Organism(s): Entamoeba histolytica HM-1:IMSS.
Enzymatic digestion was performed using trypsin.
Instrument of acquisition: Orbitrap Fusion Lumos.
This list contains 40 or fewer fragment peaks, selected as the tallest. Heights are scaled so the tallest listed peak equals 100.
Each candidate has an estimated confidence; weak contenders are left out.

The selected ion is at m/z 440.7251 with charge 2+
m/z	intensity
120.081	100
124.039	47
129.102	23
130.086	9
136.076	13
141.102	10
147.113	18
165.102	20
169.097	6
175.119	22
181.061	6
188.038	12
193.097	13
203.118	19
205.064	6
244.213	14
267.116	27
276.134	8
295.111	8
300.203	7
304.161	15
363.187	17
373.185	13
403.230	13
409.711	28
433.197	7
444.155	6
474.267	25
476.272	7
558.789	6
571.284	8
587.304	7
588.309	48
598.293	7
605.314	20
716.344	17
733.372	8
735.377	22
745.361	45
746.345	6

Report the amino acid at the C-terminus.
It is lysine (K).

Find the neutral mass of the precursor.
879.436 Da, which is the difference m/z − 1.00728 multiplied by 2.

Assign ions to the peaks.
y1 +K = 147.113 | y3 +SE = 363.187 | y4 +I = 476.272 | y5 +E = 605.314 | y6 +Q = 733.372 | b2 +FQ = 276.134 | y1-H2O = 129.102 | y1-NH3 = 130.086 | y5-H2O = 587.304 | y6-NH3 = 716.344 | Imm-F = 120.081

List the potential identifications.
FQEISEK
Confidence: 99%
Not ruled out: none
Another precursor seems to contribute: M[Oxidation]FNAVER/2 at m/z 441.71, with y1 = 175.119 | b2 = 295.111 | y2 = 304.161 | y3 = 403.230 | y4 = 474.267 | y5 = 588.309 | y6 = 735.377